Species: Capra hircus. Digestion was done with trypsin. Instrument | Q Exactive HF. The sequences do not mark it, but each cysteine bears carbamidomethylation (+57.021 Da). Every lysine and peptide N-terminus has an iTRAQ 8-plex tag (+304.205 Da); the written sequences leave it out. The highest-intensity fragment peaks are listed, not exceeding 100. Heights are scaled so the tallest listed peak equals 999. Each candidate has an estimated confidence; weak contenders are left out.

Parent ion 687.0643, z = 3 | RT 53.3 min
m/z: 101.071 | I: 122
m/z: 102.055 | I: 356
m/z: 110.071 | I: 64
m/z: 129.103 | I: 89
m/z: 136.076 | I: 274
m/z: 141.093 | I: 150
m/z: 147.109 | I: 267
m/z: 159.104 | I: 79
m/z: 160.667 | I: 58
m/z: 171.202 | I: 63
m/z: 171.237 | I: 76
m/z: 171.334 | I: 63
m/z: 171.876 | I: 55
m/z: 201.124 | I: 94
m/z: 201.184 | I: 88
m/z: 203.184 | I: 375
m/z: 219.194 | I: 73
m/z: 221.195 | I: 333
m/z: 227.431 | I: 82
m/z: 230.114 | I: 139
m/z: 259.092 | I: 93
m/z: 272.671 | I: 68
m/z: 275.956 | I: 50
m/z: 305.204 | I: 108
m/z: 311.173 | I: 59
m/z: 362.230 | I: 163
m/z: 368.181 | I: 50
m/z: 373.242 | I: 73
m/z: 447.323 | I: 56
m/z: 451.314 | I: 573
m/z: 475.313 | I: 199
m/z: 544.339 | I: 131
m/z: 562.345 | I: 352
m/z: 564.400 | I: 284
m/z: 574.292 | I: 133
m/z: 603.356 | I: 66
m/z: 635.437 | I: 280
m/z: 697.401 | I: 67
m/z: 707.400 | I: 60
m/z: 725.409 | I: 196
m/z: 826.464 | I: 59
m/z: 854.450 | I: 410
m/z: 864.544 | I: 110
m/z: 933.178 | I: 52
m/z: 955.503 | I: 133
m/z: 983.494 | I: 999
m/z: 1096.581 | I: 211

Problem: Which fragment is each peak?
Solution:
immonium Q: 101.071
immonium E: 102.055
immonium Y: 136.076
int LS: 201.124
int TQ: 230.114
int EE: 259.092
b1: 362.230
a2: 447.323
y1: 451.314
b2: 475.313
b3-18: 544.339
b3: 562.345
y2: 564.400
y3: 635.437
b4-18: 707.400
b4: 725.409
b5: 854.450
y5: 864.544
a6: 955.503
b6: 983.494
b7: 1096.581

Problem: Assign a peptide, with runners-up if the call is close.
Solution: GLSYEEIVTQALK
Certainty: almost certain, 99%

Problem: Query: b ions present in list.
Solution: b1, b2, b3, b4, b5, b6 and b7.

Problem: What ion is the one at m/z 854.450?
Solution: Ion b5 is the peak at m/z 854.450: the first 5 residues (GLSYE), charge 1+.

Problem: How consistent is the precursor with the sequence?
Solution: The computed m/z is 687.0680; the error is therefore -5.4 ppm.

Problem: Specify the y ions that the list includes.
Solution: y1, y2, y3 and y5.